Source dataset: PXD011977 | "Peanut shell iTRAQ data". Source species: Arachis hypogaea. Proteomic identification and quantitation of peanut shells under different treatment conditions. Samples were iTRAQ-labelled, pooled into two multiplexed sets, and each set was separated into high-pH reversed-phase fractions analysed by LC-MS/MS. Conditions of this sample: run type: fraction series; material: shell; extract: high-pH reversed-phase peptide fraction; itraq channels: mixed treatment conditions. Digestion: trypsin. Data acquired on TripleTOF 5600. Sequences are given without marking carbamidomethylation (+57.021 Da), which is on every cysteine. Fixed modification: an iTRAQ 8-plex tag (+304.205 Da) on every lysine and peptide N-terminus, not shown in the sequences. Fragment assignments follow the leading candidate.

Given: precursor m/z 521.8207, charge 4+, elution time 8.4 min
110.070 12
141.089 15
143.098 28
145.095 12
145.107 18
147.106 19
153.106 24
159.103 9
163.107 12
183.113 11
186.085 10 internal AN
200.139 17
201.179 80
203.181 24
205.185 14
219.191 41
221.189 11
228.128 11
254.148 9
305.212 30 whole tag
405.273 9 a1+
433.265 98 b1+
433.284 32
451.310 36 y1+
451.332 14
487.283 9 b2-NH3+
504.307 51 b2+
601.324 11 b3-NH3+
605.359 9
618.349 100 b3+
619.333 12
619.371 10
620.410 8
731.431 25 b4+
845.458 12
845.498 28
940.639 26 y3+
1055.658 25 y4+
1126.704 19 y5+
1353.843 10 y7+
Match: QANINIADGKK (almost certain, 99%)
Modifications: only the fixed ones
Monoisotopic mass: 2083.2518 Da
Stretches of unproven order: N5-I6, G9-K10